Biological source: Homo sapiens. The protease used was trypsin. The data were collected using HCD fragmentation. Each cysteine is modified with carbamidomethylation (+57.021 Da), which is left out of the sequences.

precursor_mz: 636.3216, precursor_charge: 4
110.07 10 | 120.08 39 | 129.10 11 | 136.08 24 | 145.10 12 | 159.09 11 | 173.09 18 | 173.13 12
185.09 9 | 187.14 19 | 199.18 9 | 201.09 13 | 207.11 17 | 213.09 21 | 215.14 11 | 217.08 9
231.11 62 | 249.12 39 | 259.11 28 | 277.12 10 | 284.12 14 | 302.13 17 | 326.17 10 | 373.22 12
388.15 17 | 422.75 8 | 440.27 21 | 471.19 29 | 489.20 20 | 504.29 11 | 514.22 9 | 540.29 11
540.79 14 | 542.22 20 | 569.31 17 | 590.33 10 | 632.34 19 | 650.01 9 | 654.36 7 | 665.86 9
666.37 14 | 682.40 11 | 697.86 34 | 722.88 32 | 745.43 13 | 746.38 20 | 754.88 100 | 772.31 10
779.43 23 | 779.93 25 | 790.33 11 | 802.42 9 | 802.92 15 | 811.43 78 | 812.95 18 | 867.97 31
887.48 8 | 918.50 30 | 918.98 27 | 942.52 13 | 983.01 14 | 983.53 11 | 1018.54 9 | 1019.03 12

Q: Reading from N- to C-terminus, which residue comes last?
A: Lysine (K).

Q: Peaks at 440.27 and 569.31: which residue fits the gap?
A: Delta = 129.04; match: glutamate (E) (residue mass 129.04).

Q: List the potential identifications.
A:
- EFETAETLLNSEVHM(ox)LLEHRK (99%)

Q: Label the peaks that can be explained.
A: y12^2 at 754.88; y13^2 at 811.43; immonium F at 120.08; a2 at 249.12; y11^2 at 697.86; y12-64^2 at 722.88; y14^2 at 867.97; y15^2 at 918.50; b2-18 at 259.11; y13-64^2 iso1 at 779.93; y13-64^2 at 779.43; y3 at 440.27; b4-18 at 489.20; y12-17^2 at 746.38; internal TL-28 at 187.14; internal TA at 173.09; y4 at 569.31; internal ETA at 302.13; b3-18 at 388.15; y13-17^2 at 802.92; y8^2 iso1 at 540.79; y16^2 at 983.01; internal ETA-18 at 284.12; y7 at 942.52; internal AE at 201.09; internal TA-28 at 145.10; y17^2 iso1 at 1019.03; y8^2 at 540.29; internal TL at 215.14; y1-18 at 129.10; y5 at 682.40; b7-18 at 790.33; immonium H at 110.07; b2 at 277.12; y11-64^2 at 665.86; y13-18^2 at 802.42; internal SE at 217.08; y17^2 at 1018.54

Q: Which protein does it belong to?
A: DNA-directed RNA polymerase II subunit RPB4 (POLR2D, O15514), residues 25 to 45.

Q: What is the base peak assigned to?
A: m/z 754.88 is y12^2: the last 12 residues (NSEVHMLLEHRK), charge 2+.